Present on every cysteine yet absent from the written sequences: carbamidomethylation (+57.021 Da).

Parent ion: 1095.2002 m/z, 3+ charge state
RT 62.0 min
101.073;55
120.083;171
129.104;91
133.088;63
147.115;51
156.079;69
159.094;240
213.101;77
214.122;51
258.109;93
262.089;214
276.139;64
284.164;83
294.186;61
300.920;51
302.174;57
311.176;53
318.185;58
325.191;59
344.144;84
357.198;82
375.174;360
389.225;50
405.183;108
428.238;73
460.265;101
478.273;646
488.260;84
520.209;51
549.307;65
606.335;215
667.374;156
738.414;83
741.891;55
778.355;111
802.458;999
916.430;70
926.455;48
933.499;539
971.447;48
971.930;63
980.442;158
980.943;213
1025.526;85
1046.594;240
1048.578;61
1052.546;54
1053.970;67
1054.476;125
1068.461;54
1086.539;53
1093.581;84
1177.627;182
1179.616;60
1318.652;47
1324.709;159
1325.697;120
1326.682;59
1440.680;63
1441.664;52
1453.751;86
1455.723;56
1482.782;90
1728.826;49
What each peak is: 147.115: y1+ +K; 294.186: y2+ +F; 478.273: y4+ +PS; 549.307: y5+ +A; 606.335: y6+ +G; 802.458: y8+ +PV; 933.499: y9+ +M; 1046.594: y10+ +I; 1177.627: y11+ +M; 1324.709: y12+ +F; 1453.751: y13+ +E; 262.089: b2+ +M(ox)N; 375.174: b3+ +I; 488.260: b4+ +I; 1440.680: b14+; 778.355: b15++ +D; 980.442: b18++ +FQE; 1053.970: b19++ +F; 129.104: y1-H2O+; 460.265: y4-H2O+; 311.176: b3-CH4SO+; 971.930: b18-NH3++; 276.139: int. FQ; 325.191: int. PVGA; 405.183: int. FQE; 520.209: int. DFQE; 101.073: imm Q; 120.083: imm F; 980.943: b18++ M+1; 1054.476: b19++ M+1
Hits:
* M(ox)NIINGGSHADNSIDFQEFMIMPVGAPSFK 90%
Modifications: oxidation on M1; Molecular formula: C144H219N37O45S3; Theoretical neutral mass: 3282.5148 Da; Intensity explained: 68%; Bonds covered: 16 of 29; From protein: Enolase (eno, A0A1D2K5L8); Protein's organism: Brochothrix thermosphacta; Observed mass: 3282.579 Da; Termini: one end was not made by the enzyme

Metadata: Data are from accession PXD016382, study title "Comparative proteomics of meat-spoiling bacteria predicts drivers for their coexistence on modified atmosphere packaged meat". The sample: material: bacterial cells; medium: meat simulation medium; time: exponential growth phase. Proteolytic enzyme: trypsin. Acquisition details: instrument Q Exactive HF-X, fragmentation HCD.